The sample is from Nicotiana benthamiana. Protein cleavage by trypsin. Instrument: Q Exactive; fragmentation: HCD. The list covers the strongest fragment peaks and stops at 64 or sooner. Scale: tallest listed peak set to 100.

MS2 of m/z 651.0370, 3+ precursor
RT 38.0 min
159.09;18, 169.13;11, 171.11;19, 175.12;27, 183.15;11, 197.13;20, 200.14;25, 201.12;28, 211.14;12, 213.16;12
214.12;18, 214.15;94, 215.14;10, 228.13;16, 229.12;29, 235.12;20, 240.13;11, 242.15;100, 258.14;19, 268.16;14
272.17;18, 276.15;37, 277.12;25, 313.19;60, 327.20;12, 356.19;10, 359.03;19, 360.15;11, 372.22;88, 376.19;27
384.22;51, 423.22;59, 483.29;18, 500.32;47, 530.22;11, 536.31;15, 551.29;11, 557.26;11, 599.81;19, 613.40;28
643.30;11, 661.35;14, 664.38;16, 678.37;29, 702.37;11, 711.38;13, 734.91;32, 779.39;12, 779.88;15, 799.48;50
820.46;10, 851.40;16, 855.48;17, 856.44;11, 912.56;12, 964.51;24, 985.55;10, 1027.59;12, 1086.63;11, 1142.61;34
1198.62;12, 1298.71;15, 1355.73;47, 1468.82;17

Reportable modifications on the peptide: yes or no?
Reportable modification: yes; carbamidomethylation on the N-terminus.

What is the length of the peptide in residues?
It contains 19 residues.

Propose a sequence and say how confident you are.
(cam)-LAAAVLGGVDDIWIKPGAK
Probability: 0.85

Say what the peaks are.
159.09 imm W, 171.11 b1, 200.14 y2-H2O, 201.12 y2-NH3, 213.16 VL internal, 214.15 a2, 228.13 LGG internal, 229.12 DI internal, 242.15 b2, 258.14 y3-NH3, 313.19 b3, 327.20 VLGG internal, 372.22 y4, 384.22 b4, 483.29 b5, 500.32 y5, 530.22 DDIW internal, 613.40 y6, 678.37 y13++, 734.91 y14++, 799.48 y7, 855.48 y17++, 912.56 y8, 1027.59 y9, 1142.61 y10, 1298.71 y12, 1355.73 y13, 1468.82 y14

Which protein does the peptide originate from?
Fibrillarin 2 (fib2, Q1EI36), residues 135 to 153.